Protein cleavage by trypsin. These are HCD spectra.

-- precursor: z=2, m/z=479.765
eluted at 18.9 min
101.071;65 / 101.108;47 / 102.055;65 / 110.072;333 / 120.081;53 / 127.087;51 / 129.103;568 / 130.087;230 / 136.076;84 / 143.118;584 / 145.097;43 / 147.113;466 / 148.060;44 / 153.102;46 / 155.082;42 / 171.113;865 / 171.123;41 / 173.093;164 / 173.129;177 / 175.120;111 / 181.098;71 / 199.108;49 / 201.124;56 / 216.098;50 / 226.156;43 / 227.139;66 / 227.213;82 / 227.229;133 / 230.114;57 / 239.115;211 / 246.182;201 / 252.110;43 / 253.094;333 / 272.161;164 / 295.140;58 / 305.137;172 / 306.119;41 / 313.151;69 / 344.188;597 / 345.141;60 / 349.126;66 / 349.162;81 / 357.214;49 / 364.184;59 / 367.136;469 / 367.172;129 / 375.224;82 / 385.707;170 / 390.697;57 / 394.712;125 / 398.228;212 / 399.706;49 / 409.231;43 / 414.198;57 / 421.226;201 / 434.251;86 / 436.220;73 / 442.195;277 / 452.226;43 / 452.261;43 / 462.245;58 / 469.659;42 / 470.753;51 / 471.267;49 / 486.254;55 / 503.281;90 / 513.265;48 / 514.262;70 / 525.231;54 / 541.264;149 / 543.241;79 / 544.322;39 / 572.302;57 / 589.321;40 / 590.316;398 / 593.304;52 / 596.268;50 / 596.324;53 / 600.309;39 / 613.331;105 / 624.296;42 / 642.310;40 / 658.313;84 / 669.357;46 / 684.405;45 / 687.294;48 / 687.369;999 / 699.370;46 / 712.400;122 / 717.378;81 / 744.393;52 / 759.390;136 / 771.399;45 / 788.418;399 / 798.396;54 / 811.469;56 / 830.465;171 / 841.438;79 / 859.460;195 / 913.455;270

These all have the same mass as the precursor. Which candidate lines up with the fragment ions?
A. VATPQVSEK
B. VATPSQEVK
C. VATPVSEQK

Answer: B
b and y ions matched to peaks: 9 for A, 12 for B and 9 for C.

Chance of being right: 0.99
Peak assignments:
147.11	y1
246.18	y2
375.22	y3
503.28	y4
590.32	y5
687.37	y6
344.19	y6++
788.42	y7
394.71	y7++
859.46	y8
171.11	b2
272.16	b3
129.10	y1-H2O
130.09	y1-NH3
357.21	y3-H2O
486.25	y4-NH3
572.30	y5-H2O
669.36	y6-H2O
385.71	y7-H2O++
841.44	y8-H2O
421.23	y8-H2O++
153.10	b2-H2O
143.12	a2
145.10	AT-CO internal
155.08	AT-H2O internal
173.09	AT internal
181.10	TP-H2O internal
199.11	TP internal
216.10	SQ internal
295.14	PSQ-H2O internal
313.15	PSQ internal
345.14	SQE internal
414.20	TPSQ internal
442.20	PSQE internal
541.26	PSQEV internal
101.07	Imm-Q
101.11	Imm-K
102.06	Imm-E